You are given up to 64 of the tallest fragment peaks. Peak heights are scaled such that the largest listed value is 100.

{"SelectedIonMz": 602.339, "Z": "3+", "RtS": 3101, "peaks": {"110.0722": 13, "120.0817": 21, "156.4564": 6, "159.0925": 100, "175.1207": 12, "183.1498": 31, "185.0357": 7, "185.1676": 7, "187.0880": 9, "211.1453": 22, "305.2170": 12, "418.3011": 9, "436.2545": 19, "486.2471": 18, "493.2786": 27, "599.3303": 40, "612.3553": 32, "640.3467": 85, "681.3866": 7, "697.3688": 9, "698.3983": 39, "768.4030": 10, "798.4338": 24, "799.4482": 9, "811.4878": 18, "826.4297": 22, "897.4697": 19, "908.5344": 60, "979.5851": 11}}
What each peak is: y1 = 175.1207; y4 = 486.2471; y5 = 599.3303; y6 = 698.3983; y7 = 811.4878; y8 = 908.5344; y9 = 979.5851; b1 = 436.2545; b2 = 493.2786; b3 = 640.3467; b4 = 826.4297; b5 = 897.4697; a3 = 612.3553; a4 = 798.4338; int. PL-CO = 183.1498; int. PL = 211.1453; imm. H = 110.0722; imm. F = 120.0817; imm. W = 159.0925; cleaved tag = 305.2170
Possible sequences:
#1 [TMTpro]-MGFWAPLVLSHSR | 0.90
Monoisotopic mass: 1803.9779 Da
Bond coverage: 10 of 12
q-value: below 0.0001
Precursor neutral mass: 1803.995 Da

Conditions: Sampled organism(s): Mus musculus. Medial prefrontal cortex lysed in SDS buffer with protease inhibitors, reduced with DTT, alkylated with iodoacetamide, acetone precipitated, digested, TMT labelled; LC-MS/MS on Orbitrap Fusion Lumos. Recorded for this sample: material: medial prefrontal cortex. Protease for the digest: trypsin. Acquisition instrument: Orbitrap Fusion Lumos.